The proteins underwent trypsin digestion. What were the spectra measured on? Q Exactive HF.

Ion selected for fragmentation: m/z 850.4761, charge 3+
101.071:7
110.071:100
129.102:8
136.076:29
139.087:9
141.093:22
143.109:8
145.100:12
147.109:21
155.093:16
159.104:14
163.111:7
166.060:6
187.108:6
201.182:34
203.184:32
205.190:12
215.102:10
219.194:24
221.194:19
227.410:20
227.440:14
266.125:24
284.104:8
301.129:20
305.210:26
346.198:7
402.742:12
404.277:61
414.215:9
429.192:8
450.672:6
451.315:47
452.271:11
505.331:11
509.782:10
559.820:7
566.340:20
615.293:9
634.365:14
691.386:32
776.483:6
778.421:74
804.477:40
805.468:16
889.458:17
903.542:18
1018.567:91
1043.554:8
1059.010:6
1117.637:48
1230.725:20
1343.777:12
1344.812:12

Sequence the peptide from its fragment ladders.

The precursor ion (m/z 850.4761, charge 3+) has a neutral mass of 2548.406 Da.

y series read C-terminus first; origin at water plus a proton (19.018):
y1 451.315: +432.297 = K(+304.21)
y2 566.340: +115.025 = D
y4 778.421: +212.081 = a gap that fits D + P (order open)
y6 1043.554: +265.133 = a gap that fits H + Q (order open)
MH+ - last y ion: 1505.86 = an open gap

b ladder, starting at 1.007 for a proton, read from the N-terminus:
b1 404.277: +403.270 = V with the terminal +304.21
b2 505.331: +101.054 = T
b3 634.365: +129.034 = E
b4 691.386: +57.021 = G
b5 804.477: +113.091 = L/I
b6 903.542: +99.065 = V
b7 1018.567: +115.025 = D
b8 1117.637: +99.070 = V
b9 1230.725: +113.088 = L/I

Joining the ladders at b 1230.725 and y 1043.554: 276.14 = a gap that fits L/I + Y (order open)

These singly charged ions give only part of the sequence: [iTRAQ8plex]-VTEGLVDVL[276.14 Da][265.133 Da][212.081 Da]DK[iTRAQ8plex]. Leu and Ile weigh the same, so both are written L.

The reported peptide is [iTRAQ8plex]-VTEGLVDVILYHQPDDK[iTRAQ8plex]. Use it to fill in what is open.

276.14 Da is LY, whose residues add up to 276.147.
265.133 Da is HQ, whose residues add up to 265.117.
212.081 Da is PD, whose residues add up to 212.080.
The whole peptide comes to 2548.400 Da, against 2548.406 measured.

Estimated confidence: 99%
Fragment assignments:
110.071  H immonium
1018.567  b7
778.421  y4
404.277  b1
1117.637  b8
451.315  y1
804.477  b5
691.386  b4
136.076  Y immonium
305.210  tag ion
266.125  internal HQ
301.129  internal YH
1230.725  b9
566.340  y2
903.542  b6
889.458  y5-17
634.365  b3
505.331  b2
215.102  internal VD
1043.554  y6
101.071  Q immonium
187.108  internal VD-28
776.483  a5